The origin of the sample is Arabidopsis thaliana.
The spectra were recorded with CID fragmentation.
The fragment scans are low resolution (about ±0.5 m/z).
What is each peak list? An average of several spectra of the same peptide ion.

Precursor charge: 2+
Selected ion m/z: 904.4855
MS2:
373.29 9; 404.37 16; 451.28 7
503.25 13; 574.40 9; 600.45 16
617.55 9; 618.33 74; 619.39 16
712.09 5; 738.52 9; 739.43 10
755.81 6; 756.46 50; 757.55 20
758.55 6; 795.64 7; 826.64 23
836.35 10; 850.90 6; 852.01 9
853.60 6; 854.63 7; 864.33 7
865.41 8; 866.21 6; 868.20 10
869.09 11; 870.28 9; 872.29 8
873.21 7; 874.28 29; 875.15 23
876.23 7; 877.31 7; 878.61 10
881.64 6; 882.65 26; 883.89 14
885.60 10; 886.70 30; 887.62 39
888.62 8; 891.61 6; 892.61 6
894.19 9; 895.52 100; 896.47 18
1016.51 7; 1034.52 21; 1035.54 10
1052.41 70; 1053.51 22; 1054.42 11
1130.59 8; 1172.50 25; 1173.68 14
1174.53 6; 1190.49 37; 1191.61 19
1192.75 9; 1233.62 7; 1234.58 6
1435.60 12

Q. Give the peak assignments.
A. 756.46: y6, 1190.49: y10, 503.25: b2, 618.33: b3, 836.35: b5, 1052.41: b7, 1435.60: b10, 739.43: y6-NH3, 1172.50: y10-H2O, 1034.52: b7-H2O, 895.52: prec-H2O²⁺, 619.39: b3 M+1, 757.55: y6 M+1, 1035.54: b7-H2O M+1, 1053.51: b7 M+1, 1173.68: y10-H2O M+1, 1191.61: y10 M+1

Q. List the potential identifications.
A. [+304.2054]-VVDSMTDNLRPTR, 0.99

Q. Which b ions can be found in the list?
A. b2, b3, b5, b7 and b10.

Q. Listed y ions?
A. y6 and y10.